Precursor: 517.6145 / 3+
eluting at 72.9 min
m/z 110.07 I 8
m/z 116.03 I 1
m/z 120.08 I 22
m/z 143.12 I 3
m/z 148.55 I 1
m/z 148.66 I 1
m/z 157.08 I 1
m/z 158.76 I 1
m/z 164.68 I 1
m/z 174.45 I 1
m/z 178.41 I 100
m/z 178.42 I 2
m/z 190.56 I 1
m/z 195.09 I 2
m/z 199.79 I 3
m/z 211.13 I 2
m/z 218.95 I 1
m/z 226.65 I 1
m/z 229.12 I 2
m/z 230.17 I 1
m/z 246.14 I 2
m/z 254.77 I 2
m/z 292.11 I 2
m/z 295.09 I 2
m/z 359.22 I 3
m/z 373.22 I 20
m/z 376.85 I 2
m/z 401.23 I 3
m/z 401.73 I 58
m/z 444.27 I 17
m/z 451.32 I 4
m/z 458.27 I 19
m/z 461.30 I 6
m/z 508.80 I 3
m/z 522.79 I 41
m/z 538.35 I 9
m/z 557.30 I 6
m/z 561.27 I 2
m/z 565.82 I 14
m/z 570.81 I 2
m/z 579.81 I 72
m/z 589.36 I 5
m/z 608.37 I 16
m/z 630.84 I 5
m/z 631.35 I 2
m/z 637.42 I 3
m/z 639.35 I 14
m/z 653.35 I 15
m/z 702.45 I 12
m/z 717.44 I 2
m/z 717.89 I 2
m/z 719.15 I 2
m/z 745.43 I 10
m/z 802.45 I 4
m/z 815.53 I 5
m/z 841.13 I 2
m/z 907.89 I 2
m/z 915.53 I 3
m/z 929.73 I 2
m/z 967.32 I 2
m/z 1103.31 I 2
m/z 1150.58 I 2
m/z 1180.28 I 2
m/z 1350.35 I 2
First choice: (tmtpro)-GVFHGIENFIN (high)
Modifications: a TMTpro tag on the N-terminus; Elemental formula: C66[13C]7H108N16[15N]2O19; Monoisotopic mass: 1549.8214 Da; Precursor mass error: +0.2 ppm; Intensity explained: 55%; Bond coverage: 8 of 10; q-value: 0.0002
What each peak is: 110.07 -> Imm-H | 116.03 -> y1-NH3 | 120.08 -> Imm-F | 195.09 -> internal HG | 229.12 -> y2-NH3 | 246.14 -> y2 | 373.22 -> b4(2+) | 401.73 -> b5(2+) | 458.27 -> b6(2+) | 461.30 -> b2 | 522.79 -> b7(2+) | 570.81 -> b8-H2O(2+) | 579.81 -> b8(2+) | 608.37 -> b3 | 653.35 -> b9(2+) | 717.44 -> a4 | 745.43 -> b4 | 802.45 -> b5 | 915.53 -> b6

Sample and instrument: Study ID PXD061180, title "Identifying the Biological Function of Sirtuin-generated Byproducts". The sample material stems from Homo sapiens. The study asks whether O-acetyl-ADP-ribose, a byproduct of sirtuin deacetylation, and related metabolites bind proteins. HCT116 cell lysates were treated with water or each metabolite, heated over a temperature gradient, and the soluble proteome was quantified in one TMTpro multiplex using a proteome integral solubility (PISA) assay. The runs are basic reversed-phase fractions of that single multiplex. The sample: strain: HCT116; material: cell lysate; extract: soluble fraction after 48-58 °C heat gradient; multiplexed treatments: water control, O-acetyl-ADP-ribose, ADP-ribose, nicotinamide, NAD, AMP (1 mM each). Proteins were digested with trypsin. The instrument was Orbitrap Fusion Lumos, and the fragmentation method was HCD.